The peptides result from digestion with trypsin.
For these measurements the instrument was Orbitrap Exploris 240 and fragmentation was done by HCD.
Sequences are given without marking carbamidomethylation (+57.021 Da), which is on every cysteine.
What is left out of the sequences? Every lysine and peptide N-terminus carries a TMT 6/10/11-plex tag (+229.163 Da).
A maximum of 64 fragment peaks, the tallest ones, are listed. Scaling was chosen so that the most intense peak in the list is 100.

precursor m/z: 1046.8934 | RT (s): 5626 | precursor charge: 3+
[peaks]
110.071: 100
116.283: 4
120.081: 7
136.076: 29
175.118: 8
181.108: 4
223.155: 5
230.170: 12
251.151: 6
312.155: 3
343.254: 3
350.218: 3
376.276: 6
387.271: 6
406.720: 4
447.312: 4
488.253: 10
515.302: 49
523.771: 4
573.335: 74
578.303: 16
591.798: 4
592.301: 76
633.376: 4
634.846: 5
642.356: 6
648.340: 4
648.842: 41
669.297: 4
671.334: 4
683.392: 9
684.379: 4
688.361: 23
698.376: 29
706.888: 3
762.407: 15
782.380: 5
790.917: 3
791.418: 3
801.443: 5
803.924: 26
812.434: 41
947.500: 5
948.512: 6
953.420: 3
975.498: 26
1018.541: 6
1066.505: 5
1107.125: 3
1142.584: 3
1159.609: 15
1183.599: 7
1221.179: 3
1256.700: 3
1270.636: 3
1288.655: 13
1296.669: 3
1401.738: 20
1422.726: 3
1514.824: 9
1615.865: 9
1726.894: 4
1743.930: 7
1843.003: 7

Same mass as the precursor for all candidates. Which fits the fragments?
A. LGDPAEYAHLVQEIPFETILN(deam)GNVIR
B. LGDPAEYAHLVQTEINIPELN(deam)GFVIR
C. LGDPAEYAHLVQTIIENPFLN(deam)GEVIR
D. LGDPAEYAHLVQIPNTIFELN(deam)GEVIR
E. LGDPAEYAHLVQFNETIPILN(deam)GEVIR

(C)
Matched ions (b and y): 16 for A, 18 for B, 24 for C, 19 for D and 19 for E.

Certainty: 99%
Annotated peaks: 110.071 = imm. H; 120.081 = imm. F; 136.076 = imm. Y; 175.118 = y1; 223.155 = HL-CO internal; 230.170 = whole tag; 251.151 = HL internal; 343.254 = b1; 350.218 = HLV internal; 387.271 = y3; 515.302 = b3; 573.335 = y5; 592.301 = b9++; 648.842 = b10++; 669.297 = PAEYAH internal; 671.334 = y6-NH3; 683.392 = b5; 688.361 = y6; 698.376 = b11++; 762.407 = b12++; 801.443 = y7; 803.924 = b13-H2O++; 812.434 = b6; 947.500 = a7; 948.512 = y8; 975.498 = b7; 1142.584 = y10-NH3; 1159.609 = y10; 1183.599 = b9; 1270.636 = y11-H2O; 1288.655 = y11; 1296.669 = b10; 1401.738 = y12; 1514.824 = y13; 1615.865 = y14; 1726.894 = y15-NH3; 1743.930 = y15; 1843.003 = y16